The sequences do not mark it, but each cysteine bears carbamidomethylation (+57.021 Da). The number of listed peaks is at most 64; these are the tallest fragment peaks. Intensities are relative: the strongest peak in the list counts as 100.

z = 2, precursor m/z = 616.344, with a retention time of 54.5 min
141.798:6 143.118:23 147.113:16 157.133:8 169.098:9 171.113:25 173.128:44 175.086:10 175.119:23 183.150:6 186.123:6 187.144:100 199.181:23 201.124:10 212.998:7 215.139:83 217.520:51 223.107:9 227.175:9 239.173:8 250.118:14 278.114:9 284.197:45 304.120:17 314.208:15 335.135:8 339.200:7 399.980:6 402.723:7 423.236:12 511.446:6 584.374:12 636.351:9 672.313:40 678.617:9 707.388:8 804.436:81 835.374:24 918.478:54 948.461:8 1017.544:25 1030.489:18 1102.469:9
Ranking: {"TLVNPANVTFR": 0.99}
Matched intensity: 52%
Cleavages seen: 7 of 10
Measured neutral mass: 1230.673 Da
Residues whose order the peaks leave open: T1-L2, N7-V8, T9-F10
Peak labels: PA internal (169.098), VT-CO internal (173.128), y1 (175.119), a2 (187.144), VT internal (201.124), b2 (215.139), b3 (314.208), y7++ (402.723), y3 (423.236), y5 (636.351), y6 (707.388), y7 (804.436), y8 (918.478), y9 (1017.544)
Likely also present: GILLYGPPGCGK, charge 2, m/z 616.33; its peaks: y1 (147.113), b2 (171.113), b3 (284.197), y7 (672.313), y8 (835.374), y9 (948.461)

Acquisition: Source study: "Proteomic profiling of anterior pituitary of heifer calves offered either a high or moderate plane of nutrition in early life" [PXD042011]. Biological source: Bos taurus. Sample details: material: anterior pituitary; treatment: high plane of nutrition; time: 21 weeks of age. Cleaved with trypsin. For these measurements the instrument was Q Exactive HF and fragmentation was done by HCD.